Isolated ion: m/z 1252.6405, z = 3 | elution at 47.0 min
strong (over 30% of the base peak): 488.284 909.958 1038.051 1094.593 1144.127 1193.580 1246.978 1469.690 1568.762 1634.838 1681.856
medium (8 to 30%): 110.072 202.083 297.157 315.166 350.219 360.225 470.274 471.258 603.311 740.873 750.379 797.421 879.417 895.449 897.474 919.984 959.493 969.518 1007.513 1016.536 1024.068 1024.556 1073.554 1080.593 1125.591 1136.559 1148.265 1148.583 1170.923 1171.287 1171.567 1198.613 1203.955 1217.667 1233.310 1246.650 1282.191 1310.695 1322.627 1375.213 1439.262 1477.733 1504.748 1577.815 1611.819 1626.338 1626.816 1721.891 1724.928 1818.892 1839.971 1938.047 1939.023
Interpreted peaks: immonium H = 110.07, b2+ = 202.08, b3-H2O+ = 297.16, b3+ = 315.17, int. VHI = 350.22, y3+ = 360.23, y4-H2O+ = 470.27, y4-NH3+ = 471.26, y4+ = 488.28, y5+ = 603.31, b14-H2O++ = 740.87, y6+ = 750.38, b15-H2O++ = 797.42, y7+ = 879.42, b8+ = 897.47, y15++ = 909.96, b17++ = 919.98, y16++ = 959.49, b18++ = 969.52, y8+ = 1007.51, b19++ = 1038.05, b20++ = 1094.59, b10+ = 1125.59, y9+ = 1136.56, b21++ = 1144.13, y10+ = 1193.58, b22++ = 1217.67, p-H2O+++ = 1246.65, p-NH3+++ = 1246.98, b23++ = 1282.19, y11+ = 1322.63, b25++ = 1375.21, b26++ = 1439.26, y12+ = 1469.69, y13+ = 1568.76, b15+ = 1611.82, b29-NH3++ = 1626.34, b29++ = 1634.84, y14+ = 1681.86, b16+ = 1724.93, y15+ = 1818.89, b18+ = 1938.05
Ranking:
1. NSLPELSRVEANSTLLNVHIVFEGEKEFDQNVK: good, 90%
Modifications: none | Mass error: -4.5 ppm | Share of listed intensity explained: 79% | Cleavages seen: 20 of 32 | Protein: Cysteine and histidine-rich domain-containing protein 1 (CHORDC1, Q9UHD1) | Organism: Homo sapiens | Observed mass: 3754.900 Da | Residues whose order the peaks leave open: N1-S2, P4-R8, V9-E10, A11-L15, N31-K33

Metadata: The sample originates from Homo sapiens. Protease used: trypsin. MS/MS fragmentation: HCD.